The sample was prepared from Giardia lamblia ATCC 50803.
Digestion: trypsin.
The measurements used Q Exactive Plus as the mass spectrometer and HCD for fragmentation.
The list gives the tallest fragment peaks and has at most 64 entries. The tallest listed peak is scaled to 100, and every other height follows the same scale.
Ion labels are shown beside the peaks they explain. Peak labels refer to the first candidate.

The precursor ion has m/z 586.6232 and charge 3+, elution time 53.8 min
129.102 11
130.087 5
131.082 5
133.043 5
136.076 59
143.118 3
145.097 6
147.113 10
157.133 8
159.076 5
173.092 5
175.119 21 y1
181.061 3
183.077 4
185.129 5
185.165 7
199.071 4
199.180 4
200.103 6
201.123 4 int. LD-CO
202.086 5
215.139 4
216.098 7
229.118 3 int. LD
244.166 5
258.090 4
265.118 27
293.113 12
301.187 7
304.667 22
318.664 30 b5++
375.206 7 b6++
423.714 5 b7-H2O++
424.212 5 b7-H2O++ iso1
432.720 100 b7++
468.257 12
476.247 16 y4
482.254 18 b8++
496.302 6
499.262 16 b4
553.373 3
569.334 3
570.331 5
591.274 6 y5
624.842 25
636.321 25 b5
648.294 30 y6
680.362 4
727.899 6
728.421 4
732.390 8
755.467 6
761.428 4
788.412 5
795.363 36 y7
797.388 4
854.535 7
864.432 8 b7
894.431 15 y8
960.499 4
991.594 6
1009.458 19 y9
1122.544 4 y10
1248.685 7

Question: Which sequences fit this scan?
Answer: RVQDHLDVFGDSVDR
Assignment confidence: 99%

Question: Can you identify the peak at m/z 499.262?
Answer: For m/z 499.262, the assignment is b4: the first 4 residues (RVQD), charge 1+.

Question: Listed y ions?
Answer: y1, y4, y5, y6, y7, y8, y9 and y10.